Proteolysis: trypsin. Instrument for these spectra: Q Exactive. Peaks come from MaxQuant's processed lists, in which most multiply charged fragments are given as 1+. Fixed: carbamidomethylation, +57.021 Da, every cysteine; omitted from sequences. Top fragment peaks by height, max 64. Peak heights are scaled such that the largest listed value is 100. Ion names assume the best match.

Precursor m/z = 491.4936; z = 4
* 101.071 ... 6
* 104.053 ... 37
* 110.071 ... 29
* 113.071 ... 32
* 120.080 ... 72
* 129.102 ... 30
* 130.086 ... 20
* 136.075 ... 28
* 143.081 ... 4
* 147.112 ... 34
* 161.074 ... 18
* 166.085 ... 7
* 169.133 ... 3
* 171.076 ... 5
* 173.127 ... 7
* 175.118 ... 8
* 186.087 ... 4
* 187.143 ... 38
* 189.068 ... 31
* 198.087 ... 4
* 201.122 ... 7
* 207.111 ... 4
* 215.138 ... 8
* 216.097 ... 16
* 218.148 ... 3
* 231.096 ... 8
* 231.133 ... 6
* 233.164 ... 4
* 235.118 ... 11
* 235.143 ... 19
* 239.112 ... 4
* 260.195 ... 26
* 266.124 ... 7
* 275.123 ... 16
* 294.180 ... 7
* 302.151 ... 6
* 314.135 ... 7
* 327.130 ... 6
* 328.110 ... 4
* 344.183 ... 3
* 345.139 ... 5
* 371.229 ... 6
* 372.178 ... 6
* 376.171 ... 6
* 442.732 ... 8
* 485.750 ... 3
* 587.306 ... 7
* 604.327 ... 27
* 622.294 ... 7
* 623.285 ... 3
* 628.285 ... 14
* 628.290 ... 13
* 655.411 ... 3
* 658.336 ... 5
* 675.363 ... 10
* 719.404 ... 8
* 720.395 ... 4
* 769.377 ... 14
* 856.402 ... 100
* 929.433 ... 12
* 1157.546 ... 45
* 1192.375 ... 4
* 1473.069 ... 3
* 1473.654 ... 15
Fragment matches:
101.071,imm(Q)
104.053,imm(M)
110.071,imm(H)
129.102,y1-H2O
130.086,y1-NH3
147.112,y1
161.074,a2
189.068,b2
260.195,y2
302.151,b3
327.130,int(NTE-H2O)
345.139,int(NTE)
371.229,y3-H2O
372.178,int(PHH)
587.306,y5-NH3
604.327,y5
628.290,int(PHHQGA)
658.336,y6-NH3
675.363,y6
929.433,b9
1157.546,b11
1473.654,b14
Plausible peptides:
* GMIPHHQGAIDMANTELK [99%]
Precursor error: +0.1 ppm | Intensity explained: 43% | Neutral mass: 1961.945 Da